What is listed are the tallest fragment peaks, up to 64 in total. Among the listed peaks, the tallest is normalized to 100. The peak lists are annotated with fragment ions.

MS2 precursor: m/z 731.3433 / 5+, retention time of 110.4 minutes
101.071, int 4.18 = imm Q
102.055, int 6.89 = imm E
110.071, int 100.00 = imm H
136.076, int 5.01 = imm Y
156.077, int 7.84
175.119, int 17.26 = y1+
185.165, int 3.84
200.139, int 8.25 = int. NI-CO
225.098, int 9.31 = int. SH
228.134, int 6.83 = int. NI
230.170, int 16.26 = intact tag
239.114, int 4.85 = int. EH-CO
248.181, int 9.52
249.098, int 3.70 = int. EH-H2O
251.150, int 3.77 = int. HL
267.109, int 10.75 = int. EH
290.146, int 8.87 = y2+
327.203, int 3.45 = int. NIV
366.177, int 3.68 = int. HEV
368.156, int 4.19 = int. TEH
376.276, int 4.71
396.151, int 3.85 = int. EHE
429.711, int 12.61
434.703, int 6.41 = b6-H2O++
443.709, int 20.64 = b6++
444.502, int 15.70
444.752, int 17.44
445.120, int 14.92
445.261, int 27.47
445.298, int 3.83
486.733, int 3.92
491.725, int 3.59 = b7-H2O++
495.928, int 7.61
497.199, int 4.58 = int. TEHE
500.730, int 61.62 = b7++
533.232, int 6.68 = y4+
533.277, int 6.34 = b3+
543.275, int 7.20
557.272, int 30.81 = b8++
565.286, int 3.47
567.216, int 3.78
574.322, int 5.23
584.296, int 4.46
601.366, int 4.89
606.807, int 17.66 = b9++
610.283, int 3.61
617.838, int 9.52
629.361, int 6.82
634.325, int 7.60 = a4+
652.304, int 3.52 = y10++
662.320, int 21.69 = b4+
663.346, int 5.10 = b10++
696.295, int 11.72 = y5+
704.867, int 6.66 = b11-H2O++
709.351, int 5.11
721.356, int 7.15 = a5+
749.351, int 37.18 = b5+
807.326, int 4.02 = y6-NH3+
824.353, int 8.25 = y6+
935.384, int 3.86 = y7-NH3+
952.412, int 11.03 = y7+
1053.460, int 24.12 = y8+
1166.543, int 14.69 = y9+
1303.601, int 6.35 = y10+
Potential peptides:
1) [TMT6plex]-ESSESHNIVITEHEVAQDDHLTQQYNEDR	near certain
Theoretical neutral mass: 3651.6876 Da | Precursor mass error: -2.1 ppm | Bonds covered: 17 of 28 | From protein: Semenogelin-2 (SEMG2, Q02383) | Species: Homo sapiens | Measured neutral mass: 3651.680 Da

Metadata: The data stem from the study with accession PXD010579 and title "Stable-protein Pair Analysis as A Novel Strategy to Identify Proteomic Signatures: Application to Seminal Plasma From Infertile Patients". Organism: Homo sapiens. Sample conditions: material: seminal plasma. The sample was digested using trypsin. Note that the data were acquired on LTQ Orbitrap Velos with HCD fragmentation.